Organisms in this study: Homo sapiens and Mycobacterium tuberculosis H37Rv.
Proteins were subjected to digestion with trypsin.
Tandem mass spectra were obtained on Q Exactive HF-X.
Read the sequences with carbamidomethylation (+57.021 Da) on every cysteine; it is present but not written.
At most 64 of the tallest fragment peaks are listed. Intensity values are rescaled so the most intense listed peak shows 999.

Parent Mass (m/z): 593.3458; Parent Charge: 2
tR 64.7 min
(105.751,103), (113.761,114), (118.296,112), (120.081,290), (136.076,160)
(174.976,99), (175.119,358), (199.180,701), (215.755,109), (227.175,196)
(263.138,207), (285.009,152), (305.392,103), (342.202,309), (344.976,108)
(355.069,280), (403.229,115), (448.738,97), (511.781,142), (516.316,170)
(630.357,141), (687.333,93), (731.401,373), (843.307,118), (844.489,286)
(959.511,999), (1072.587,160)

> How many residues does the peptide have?
The peptide is 10 residues long.

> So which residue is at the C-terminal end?
R = arginine.

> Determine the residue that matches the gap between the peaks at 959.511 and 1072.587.
The step is 113.076; leucine or isoleucine (L/I) has residue mass 113.084 and matches it.

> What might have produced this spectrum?
ILDLTNLLDR
Est. probability: 0.99
Close rivals: none in contention

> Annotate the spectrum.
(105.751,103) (none), (113.761,114) (none), (118.296,112) (none), (120.081,290) (none), (136.076,160) (none)
(174.976,99) (none), (175.119,358) (y1), (199.180,701) (a2), (215.755,109) (none), (227.175,196) (b2)
(263.138,207) (none), (285.009,152) (none), (305.392,103) (none), (342.202,309) (b3), (344.976,108) (none)
(355.069,280) (none), (403.229,115) (y3), (448.738,97) (none), (511.781,142) (none), (516.316,170) (y4)
(630.357,141) (y5), (687.333,93) (none), (731.401,373) (y6), (843.307,118) (none), (844.489,286) (y7)
(959.511,999) (y8), (1072.587,160) (y9)

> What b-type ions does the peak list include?
b2 and b3.

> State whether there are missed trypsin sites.
It has none.